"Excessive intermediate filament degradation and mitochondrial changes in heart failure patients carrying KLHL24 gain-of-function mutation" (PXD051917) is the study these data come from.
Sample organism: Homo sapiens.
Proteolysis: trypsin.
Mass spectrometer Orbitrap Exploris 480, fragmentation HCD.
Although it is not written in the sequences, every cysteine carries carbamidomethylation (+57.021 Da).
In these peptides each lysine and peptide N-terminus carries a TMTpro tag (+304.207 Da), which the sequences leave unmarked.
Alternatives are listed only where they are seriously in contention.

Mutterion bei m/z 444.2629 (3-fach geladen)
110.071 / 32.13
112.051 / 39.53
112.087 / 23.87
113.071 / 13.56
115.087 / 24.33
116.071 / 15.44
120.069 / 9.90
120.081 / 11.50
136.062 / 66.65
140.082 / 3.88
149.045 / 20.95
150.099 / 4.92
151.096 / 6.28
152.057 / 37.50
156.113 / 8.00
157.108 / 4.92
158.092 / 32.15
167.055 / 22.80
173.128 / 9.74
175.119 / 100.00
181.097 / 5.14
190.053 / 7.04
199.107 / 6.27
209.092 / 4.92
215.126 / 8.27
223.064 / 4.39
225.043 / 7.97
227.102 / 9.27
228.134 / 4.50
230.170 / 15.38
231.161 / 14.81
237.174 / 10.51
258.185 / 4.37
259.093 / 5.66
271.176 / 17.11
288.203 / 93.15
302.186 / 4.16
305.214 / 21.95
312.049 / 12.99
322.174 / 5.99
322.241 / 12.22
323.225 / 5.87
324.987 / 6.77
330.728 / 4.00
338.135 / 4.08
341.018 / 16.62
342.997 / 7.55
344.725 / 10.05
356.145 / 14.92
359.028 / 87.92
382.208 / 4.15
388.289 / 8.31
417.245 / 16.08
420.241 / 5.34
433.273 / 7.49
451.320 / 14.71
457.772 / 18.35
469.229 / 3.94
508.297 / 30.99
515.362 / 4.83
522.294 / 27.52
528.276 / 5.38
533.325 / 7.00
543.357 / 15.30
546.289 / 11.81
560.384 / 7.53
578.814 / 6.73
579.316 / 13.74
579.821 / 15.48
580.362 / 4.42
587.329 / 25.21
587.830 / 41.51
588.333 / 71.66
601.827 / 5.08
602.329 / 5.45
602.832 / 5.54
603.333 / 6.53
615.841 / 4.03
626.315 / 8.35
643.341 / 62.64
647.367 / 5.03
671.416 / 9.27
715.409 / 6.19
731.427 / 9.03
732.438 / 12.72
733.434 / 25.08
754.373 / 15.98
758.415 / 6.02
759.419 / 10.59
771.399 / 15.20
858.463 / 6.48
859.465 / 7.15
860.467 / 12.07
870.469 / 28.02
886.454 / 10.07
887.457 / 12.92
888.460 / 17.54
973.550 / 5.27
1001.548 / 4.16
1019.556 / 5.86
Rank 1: RVQPEELR
How sure: 99%
Other candidates: none close
Formula: C51[13C]7H100N16[15N]2O17; Theoretical neutral mass: 1329.7689 Da; Error: -1.6 ppm; Intensity explained: 37%; Organism: Homo sapiens; Precursor neutral mass: 1329.767 Da; Stretches of unproven order: none
Ion assignments: 112.087 = imm R-NH3, 157.108 = y1-H2O, 158.092 = y1-NH3, 175.119 = y1, 231.161 = b1++, 271.176 = y2-NH3, 288.203 = y2, 305.214 = intact tag, 322.174 = y5++, 338.135 = internal-PEE-H2O, 344.725 = b3++, 356.145 = internal-PEE, 417.245 = y3, 457.772 = b5++, 469.229 = internal-PEEL, 522.294 = b6++, 528.276 = y4-H2O, 543.357 = b2-NH3, 546.289 = y4, 560.384 = b2, 626.315 = y5-NH3, 643.341 = y5, 671.416 = b3-NH3, 754.373 = y6-NH3, 771.399 = y6, 870.469 = y7